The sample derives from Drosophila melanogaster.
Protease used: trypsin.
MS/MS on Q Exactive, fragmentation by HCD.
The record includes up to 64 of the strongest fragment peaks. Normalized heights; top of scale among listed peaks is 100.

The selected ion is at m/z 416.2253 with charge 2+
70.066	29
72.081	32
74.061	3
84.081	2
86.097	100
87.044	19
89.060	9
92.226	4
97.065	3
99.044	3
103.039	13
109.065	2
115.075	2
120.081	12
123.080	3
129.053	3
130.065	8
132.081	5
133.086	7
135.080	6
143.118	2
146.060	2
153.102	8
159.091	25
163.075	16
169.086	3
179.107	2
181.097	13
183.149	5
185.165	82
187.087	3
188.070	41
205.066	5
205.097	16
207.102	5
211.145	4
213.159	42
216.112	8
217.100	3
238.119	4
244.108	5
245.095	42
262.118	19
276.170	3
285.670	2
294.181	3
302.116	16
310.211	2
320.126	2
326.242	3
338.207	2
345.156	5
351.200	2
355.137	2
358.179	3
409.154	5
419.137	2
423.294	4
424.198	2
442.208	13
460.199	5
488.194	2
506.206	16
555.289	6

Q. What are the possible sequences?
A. LVLPM[Oxidation]GW [very high, 99%]

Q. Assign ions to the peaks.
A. 70.066 -> imm(P) | 72.081 -> imm(V) | 86.097 -> imm(L/I) | 159.091 -> imm(W) | 183.149 -> LP-CO internal | 185.165 -> a2+ | 187.087 -> y1-H2O+ | 205.066 -> M[Oxidation]G internal | 205.097 -> y1+ | 211.145 -> LP internal | 213.159 -> b2+ | 217.100 -> PM[Oxidation]-CO internal | 244.108 -> y2-H2O+ | 245.095 -> PM[Oxidation] internal | 262.118 -> y2+ | 302.116 -> PM[Oxidation]G internal | 310.211 -> VLP internal | 326.242 -> b3+ | 345.156 -> y3-CH4SO+ | 358.179 -> LPM[Oxidation] internal | 409.154 -> y3+ | 423.294 -> b4+ | 442.208 -> y4-CH4SO+ | 488.194 -> y4-H2O+ | 506.206 -> y4+ | 555.289 -> y5-CH4SO+

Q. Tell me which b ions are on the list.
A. b2, b3 and b4.

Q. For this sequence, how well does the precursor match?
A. Taking 416.2253 as the calculated m/z, the error equals 0.0 ppm.